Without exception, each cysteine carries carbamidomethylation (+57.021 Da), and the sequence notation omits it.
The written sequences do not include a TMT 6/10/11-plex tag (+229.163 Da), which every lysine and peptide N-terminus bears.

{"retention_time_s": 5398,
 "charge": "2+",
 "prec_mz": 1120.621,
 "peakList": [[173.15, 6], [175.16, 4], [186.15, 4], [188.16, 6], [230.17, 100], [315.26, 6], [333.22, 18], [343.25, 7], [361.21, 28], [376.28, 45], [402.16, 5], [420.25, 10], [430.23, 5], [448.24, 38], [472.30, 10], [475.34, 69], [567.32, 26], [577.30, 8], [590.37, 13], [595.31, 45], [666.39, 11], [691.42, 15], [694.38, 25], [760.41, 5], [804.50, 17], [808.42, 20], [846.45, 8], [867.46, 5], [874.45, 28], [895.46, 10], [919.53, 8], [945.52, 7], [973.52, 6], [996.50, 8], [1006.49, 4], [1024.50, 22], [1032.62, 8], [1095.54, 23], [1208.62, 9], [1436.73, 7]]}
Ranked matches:
- MSFVNSEAILDITDVK - 0.99
Mods: only the fixed ones | Molecular formula: C94[13C]8H168N20[15N]2O31S | Calculated monoisotopic mass: 2239.2176 Da | Intensity explained: 86% | Cleavages seen: 15 of 15 | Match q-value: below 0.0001 | From protein: Titin (Ttn, A2ASS6) | Taxon: Mus musculus | Residues the ladder does not order: none
Annotated peaks:
mz,ion
230.17,intact tag
475.34,y2
595.31,b3
376.28,y1
448.24,b2
361.21,b1
567.32,a3
694.38,b4
1095.54,b8
1024.50,b7
808.42,b5
333.22,a1
804.50,y5
691.42,y4
590.37,y3
666.39,a4
420.25,a2
895.46,b6
1208.62,b9
919.53,y6
577.30,b3-18
996.50,a7
1032.62,y7
1436.73,b11
402.16,NSEA internal
430.23,b2-18
867.46,a6
1006.49,b7-18

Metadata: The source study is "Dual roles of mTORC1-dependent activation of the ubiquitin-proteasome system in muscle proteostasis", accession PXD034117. Taxonomy: Mus musculus. Sample conditions: material: skeletal muscle. Digest: trypsin. Data acquired on Q Exactive HF.